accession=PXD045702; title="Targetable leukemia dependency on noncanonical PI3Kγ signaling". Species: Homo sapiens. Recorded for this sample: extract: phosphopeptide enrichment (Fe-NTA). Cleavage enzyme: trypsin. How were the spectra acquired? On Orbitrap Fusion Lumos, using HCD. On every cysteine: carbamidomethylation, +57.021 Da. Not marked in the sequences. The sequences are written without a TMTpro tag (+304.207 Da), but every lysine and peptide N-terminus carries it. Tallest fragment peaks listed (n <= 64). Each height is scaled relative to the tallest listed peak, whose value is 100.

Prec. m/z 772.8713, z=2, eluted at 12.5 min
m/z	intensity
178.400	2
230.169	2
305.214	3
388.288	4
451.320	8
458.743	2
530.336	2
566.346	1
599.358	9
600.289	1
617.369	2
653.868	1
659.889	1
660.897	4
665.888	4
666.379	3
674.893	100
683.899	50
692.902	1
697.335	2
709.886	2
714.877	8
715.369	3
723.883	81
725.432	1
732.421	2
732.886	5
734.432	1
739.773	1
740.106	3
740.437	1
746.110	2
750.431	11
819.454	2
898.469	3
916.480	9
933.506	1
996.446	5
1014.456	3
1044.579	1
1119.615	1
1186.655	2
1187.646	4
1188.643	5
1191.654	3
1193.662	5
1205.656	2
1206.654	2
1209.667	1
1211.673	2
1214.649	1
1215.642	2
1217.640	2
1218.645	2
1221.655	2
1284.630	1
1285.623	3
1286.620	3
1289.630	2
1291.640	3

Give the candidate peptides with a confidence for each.
#1 S[+79.9663]RS[+79.9663]PSDK (85%)
#2 S[+79.9663]RSPS[+79.9663]DK (10%)

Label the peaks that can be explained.
305.214 intact tag
451.320 y1
530.336 b2-98
566.346 y2
697.335 b3-98
723.883 p-98^2
732.421 y4-18
750.431 y4
819.454 y5-98
996.446 b6-98

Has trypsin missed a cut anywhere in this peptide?
1, after R2.

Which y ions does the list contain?
y1, y2 and y4.

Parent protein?
Probable ATP-dependent RNA helicase DDX46 (DDX46, Q7L014), residues 24 to 30.

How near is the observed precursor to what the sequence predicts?
That is an error of -0.9 ppm, since the calculated m/z is 772.8720.